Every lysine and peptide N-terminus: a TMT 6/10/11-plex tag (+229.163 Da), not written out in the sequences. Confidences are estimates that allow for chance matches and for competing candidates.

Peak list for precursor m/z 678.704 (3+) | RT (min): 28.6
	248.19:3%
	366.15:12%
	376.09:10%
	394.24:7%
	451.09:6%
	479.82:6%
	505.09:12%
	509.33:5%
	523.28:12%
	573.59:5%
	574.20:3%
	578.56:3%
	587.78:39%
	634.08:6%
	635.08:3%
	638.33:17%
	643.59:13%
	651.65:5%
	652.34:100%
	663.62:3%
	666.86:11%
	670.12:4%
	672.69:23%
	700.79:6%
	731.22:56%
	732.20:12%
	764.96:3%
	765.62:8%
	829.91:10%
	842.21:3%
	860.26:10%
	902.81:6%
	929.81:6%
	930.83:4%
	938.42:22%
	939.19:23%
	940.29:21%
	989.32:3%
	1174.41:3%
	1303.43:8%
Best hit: KAENGSEEPEEK, almost certain
Molecular formula: C78[13C]12H147N18[15N]3O31 | Calculated monoisotopic mass: 2033.0885 Da | Bonds covered: 9 of 11 | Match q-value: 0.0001 | From protein: Pre-mRNA-processing factor 39 (PRPF39, Q86UA1) | Position in protein: 607-618 | Residues the ladder does not order: K1-E3
Fragment annotation: 376.09 y1; 505.09 y2; 634.08 y3; 731.22 y4; 366.15 y4++; 860.26 y5; 989.32 y6; 394.24 b3++; 451.09 b4++; 479.82 b5++; 523.28 b6++; 1174.41 b7; 587.78 b7++; 1303.43 b8; 652.34 b8++; 700.79 b9++; 765.62 b10++; 829.91 b11++; 842.21 y5-H2O; 578.56 b7-H2O++; 643.59 b8-H2O++ or b8-NH3++; 672.69 precursor-H2O+++; 635.08 y3 13C; 732.20 y4 13C

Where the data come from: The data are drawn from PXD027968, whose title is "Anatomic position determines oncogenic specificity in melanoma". The sample originates from Homo sapiens. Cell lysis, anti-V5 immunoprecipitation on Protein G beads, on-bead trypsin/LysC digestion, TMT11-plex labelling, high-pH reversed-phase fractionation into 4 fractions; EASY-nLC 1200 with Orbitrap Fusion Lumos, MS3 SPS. Sample conditions: strain: WM3918; material: melanoma cells; genotype: CRKL overexpression; extract: anti-V5 immunoprecipitation; multiplexed groups: V5-tagged CRKL bait (6 replicates) and untagged CRKL control (5 replicates). Peptides were produced with trypsin as the protease. Fragmentation by CID; spectra measured on Orbitrap Fusion Lumos. Expect fragment mass errors of up to 0.5 m/z.